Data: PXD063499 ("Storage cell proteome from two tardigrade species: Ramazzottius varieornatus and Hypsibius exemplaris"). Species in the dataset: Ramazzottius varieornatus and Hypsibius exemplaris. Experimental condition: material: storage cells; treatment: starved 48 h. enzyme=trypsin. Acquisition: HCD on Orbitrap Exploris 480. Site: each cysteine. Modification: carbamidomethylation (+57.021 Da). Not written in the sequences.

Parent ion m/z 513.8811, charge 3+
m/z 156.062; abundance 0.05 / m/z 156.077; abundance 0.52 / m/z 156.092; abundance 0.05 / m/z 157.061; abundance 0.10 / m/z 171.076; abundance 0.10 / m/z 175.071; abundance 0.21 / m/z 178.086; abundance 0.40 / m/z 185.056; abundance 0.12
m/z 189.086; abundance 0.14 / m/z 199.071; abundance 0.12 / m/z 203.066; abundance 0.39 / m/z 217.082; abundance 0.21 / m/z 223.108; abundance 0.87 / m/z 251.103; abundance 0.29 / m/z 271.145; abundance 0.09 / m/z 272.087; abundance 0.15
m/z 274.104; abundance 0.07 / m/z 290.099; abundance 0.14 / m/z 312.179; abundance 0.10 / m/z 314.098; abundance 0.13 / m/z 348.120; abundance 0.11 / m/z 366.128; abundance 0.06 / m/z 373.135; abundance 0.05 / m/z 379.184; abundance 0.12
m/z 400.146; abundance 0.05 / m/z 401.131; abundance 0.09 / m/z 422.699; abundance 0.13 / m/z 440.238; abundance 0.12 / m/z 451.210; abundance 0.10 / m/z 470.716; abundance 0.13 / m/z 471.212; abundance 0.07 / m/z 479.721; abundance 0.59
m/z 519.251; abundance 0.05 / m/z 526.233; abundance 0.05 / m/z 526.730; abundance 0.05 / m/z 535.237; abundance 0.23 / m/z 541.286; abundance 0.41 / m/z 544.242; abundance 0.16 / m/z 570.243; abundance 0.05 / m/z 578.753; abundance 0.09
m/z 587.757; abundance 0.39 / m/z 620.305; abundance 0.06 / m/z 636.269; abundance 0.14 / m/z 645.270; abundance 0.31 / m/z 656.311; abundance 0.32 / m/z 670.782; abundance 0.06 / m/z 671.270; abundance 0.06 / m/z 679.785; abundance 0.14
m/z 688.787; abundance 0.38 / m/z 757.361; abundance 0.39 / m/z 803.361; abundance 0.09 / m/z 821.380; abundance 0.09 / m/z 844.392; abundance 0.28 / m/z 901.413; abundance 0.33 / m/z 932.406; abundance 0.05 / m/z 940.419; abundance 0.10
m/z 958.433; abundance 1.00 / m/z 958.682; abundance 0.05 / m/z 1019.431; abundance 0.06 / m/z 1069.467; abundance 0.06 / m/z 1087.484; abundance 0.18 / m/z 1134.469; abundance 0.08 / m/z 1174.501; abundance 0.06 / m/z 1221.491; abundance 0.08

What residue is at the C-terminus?
H (histidine).

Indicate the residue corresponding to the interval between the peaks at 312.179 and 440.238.
The peaks are 128.059 apart, matching glutamine (Q) with residue mass 128.059.

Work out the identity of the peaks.
156.077	y1 +H
312.179	y2 +R
440.238	y3 +Q
541.286	y4 +T
271.145	y4++
656.311	y5 +D
757.361	y6 +T
379.184	y6++
844.392	y7 +S
422.699	y7++
901.413	y8 +G
451.210	y8++
958.433	y9 +G
479.721	y9++
1087.484	y10 +E
544.242	y10++
1174.501	y11 +S
587.757	y11++
645.270	y12++ +D
688.787	y13++ +S
251.103	b2 +YS
366.128	b3 +D
940.419	y9-H2O
470.716	y9-H2O++
471.212	y9-NH3++
1069.467	y10-H2O
535.237	y10-H2O++
578.753	y11-H2O++
636.269	y12-H2O++
679.785	y13-H2O++
348.120	b3-H2O
223.108	a2
171.076	internal ST-H2O
175.071	internal SD-CO
185.056	internal SD-H2O
189.086	internal ST
199.071	internal SE-H2O
203.066	internal SD
217.082	internal SE
272.087	internal SDS-H2O
274.104	internal SEG
290.099	internal SDS

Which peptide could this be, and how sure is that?
YSDSEGGSTDTQRH, 0.99

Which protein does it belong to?
10 kDa heat shock protein, mitochondrial (RvY_09960-1, A0A1D1VGI4, Ramazzottius varieornatus), residues 108 to 121.

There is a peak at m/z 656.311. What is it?
It is y5 at m/z 656.311: the last 5 residues (DTQRH), charge 1+.

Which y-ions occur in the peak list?
y1, y2, y3, y4, y5, y6, y7, y8, y9, y10, y11, y12 and y13.

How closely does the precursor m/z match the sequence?
The mass error is -1.2 ppm, as the calculated m/z is 513.8817.